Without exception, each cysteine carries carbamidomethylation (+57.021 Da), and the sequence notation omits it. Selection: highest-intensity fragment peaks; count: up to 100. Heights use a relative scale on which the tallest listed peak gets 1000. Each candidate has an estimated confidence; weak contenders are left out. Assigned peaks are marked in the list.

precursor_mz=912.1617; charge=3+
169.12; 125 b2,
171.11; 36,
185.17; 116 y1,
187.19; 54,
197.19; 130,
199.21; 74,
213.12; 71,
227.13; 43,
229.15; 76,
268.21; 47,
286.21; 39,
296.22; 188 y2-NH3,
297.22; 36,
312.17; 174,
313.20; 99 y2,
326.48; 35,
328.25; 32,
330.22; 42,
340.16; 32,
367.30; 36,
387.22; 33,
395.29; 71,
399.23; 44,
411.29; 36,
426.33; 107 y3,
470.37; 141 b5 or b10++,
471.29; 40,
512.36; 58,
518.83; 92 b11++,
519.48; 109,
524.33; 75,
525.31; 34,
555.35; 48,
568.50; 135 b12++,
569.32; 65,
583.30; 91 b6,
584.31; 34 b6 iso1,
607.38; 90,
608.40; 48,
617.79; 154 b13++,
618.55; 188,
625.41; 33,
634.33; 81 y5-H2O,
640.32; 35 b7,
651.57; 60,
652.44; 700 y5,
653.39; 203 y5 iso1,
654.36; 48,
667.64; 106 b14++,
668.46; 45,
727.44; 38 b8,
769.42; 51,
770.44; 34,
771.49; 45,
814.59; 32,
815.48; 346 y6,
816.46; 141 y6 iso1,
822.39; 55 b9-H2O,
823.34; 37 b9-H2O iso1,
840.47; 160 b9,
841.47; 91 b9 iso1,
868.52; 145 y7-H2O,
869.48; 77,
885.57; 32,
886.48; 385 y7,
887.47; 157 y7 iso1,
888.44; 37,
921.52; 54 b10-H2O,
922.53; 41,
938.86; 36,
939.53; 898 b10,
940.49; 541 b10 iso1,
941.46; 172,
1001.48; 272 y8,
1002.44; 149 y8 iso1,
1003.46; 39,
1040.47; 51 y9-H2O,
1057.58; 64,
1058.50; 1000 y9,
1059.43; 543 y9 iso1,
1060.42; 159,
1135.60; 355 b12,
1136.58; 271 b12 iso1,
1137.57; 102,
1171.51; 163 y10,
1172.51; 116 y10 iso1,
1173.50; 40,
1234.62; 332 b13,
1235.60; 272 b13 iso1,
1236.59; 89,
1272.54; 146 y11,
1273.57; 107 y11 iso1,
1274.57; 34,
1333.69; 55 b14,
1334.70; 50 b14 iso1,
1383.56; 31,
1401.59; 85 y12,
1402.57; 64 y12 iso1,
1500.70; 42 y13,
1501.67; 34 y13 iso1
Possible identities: {"APPGFLGSLVPVVVETLGDAYPELQR(+10)": "99%"}
Mods: a heavy SILAC label on R26 | Molecular formula: C120[13C]6H198N26[15N]4O37 | Theoretical neutral mass: 2733.4617 Da | Explained intensity: 75% | From protein: Alanine--tRNA ligase, mitochondrial (AARS2, Q5JTZ9) | Species: Homo sapiens | Order not shown by the fragments: A1-P2, P3-L6, P22-E23

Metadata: Origin (species): Homo sapiens. For these measurements the instrument was Orbitrap Fusion. The fragment scans are low resolution (about ±0.5 m/z).